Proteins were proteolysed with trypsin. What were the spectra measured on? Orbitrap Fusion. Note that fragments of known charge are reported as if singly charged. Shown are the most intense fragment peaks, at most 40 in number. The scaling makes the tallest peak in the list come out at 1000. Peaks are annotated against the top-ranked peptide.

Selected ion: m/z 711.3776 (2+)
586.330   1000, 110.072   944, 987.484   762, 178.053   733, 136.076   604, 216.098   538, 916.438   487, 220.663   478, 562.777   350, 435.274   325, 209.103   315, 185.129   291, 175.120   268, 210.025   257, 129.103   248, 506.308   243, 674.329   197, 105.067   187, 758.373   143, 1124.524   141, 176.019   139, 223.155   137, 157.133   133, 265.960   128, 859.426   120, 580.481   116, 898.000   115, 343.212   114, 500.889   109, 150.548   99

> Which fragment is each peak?
m/z 110.072: immonium H
m/z 157.133: a2
m/z 175.120: y1
m/z 185.129: b2
m/z 209.103: internal HA
m/z 216.098: internal GTG
m/z 343.212: y3
m/z 435.274: b4
m/z 506.308: b5
m/z 562.777: y12²⁺
m/z 586.330: y6
m/z 758.373: y8
m/z 859.426: y9
m/z 916.438: y10
m/z 987.484: y11
m/z 1124.524: y12

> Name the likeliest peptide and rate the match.
AIIHAGTGN[Deamidated]GSVPAR (98%)